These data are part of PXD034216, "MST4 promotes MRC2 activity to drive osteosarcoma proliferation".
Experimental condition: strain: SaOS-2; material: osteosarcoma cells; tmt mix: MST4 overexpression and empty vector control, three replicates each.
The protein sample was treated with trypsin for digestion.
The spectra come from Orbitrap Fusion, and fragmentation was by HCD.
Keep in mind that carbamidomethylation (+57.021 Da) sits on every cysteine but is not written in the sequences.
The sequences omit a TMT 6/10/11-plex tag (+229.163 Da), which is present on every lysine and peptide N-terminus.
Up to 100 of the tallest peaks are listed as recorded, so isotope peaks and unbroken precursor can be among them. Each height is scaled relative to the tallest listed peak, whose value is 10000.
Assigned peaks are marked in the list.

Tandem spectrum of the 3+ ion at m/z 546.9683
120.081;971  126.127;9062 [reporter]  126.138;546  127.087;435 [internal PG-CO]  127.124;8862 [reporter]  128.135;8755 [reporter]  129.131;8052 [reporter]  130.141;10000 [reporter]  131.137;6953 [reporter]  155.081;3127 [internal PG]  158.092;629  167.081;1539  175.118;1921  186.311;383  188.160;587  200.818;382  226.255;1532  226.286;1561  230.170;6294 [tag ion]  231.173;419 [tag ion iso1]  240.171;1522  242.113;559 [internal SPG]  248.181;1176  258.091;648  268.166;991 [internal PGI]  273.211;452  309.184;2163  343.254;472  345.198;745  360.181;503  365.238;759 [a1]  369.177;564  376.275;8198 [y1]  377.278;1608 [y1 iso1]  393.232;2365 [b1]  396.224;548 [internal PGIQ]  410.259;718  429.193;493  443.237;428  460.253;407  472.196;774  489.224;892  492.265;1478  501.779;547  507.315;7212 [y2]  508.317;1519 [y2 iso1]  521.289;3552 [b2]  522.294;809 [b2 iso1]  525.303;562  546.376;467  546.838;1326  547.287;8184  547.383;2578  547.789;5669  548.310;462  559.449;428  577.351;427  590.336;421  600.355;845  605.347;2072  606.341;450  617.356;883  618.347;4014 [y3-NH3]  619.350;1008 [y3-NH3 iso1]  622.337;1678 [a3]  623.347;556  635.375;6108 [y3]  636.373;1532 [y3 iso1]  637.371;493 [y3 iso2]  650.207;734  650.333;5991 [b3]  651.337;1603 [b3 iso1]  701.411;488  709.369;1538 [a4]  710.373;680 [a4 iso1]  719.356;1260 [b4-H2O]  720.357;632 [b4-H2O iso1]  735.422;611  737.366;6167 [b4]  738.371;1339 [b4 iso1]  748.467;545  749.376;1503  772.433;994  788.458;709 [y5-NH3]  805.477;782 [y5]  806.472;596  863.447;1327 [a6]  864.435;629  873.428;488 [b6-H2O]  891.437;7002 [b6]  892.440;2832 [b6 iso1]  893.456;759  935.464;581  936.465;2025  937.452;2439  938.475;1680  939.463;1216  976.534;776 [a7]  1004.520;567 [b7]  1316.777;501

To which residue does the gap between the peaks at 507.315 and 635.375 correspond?
The residue mass of glutamine (Q) is 128.059, which matches the gap of 128.060.

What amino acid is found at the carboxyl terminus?
Lysine, written K.

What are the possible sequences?
YQESPGIQMK
ID confidence: confident